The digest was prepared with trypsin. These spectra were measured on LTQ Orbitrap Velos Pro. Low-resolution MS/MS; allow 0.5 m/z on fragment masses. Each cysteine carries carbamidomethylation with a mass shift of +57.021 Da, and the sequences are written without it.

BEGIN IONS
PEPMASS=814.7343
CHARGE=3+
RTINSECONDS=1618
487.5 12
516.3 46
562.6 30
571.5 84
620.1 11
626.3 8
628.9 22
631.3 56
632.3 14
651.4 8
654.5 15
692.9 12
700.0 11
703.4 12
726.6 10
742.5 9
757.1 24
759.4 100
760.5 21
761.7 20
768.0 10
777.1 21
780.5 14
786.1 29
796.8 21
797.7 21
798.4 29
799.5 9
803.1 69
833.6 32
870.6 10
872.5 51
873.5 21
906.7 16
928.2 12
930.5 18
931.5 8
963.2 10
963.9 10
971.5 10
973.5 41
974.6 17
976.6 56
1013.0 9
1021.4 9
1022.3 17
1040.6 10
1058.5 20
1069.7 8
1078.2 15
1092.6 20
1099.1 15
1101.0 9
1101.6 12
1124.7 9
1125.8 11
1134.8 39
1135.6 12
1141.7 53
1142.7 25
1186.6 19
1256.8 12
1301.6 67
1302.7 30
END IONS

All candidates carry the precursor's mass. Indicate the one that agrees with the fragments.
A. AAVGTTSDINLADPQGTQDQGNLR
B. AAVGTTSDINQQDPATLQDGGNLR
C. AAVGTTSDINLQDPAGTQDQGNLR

B fits best.

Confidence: 99%
Assigned peaks:
* 487.5 = y9 2+
* 516.3 = y5
* 571.5 = y11 2+
* 628.9 = y12 2+
* 631.3 = y6
* 632.3 = y6 M+1
* 651.4 = b13 2+
* 692.9 = y13 2+
* 700.0 = b14 2+
* 703.4 = b8
* 757.1 = y14 2+
* 759.4 = y7
* 760.5 = y7 M+1
* 777.1 = b16-H2O 2+
* 786.1 = b16 2+
* 798.4 = b9-H2O
* 799.5 = b9-H2O M+1
* 833.6 = b17-H2O 2+
* 870.6 = y16 2+
* 872.5 = y8
* 873.5 = y8 M+1
* 906.7 = b18 2+
* 928.2 = y17 2+
* 930.5 = b10
* 931.5 = b10 M+1
* 971.5 = y18 2+
* 973.5 = y9
* 974.6 = y9 M+1
* 1022.3 = y19 2+
* 1040.6 = b11-H2O
* 1058.5 = b11
* 1078.2 = b22 2+
* 1101.0 = y21 2+
* 1134.8 = b23 2+
* 1141.7 = y11
* 1142.7 = y11 M+1
* 1186.6 = b12
* 1301.6 = b13
* 1302.7 = b13 M+1